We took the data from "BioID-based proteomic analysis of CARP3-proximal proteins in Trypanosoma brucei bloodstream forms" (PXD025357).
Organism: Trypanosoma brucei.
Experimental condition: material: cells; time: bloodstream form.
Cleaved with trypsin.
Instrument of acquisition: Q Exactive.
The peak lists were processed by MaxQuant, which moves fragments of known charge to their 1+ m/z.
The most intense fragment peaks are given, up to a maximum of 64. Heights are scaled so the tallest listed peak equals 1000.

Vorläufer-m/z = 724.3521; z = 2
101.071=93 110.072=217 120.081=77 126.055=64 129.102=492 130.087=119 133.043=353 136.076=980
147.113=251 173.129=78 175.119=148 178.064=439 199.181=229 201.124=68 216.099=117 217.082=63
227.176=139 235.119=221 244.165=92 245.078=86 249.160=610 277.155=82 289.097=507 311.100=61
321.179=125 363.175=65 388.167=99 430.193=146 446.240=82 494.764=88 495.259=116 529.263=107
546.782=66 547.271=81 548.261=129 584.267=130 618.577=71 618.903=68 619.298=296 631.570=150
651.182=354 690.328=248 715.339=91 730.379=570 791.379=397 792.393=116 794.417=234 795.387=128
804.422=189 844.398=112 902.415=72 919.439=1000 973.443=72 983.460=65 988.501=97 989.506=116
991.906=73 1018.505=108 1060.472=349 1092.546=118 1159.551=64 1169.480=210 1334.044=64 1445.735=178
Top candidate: VDTNVQTAAGMNAR - 98%
Modified residues: none
Elemental formula: C57H98N20O22S
Monoisotopic mass: 1446.6885 Da
Error: +0.8 ppm
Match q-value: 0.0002
From protein: AMP deaminase, putative (Tb11.01.7390, Q381L1)
Location: 863-876
Organism: Trypanosoma brucei
Precursor neutral mass: 1446.690 Da
Order not shown by the fragments: V1-N4, G10-A13
Fragment assignments:
175.119: y1
548.261: y5
619.298: y6
690.328: y7
791.379: y8
919.439: y9
1018.505: y10
430.193: b4
529.263: b5
902.415: y9-NH3
715.339: parent-H2O 2+
101.071: Q immonium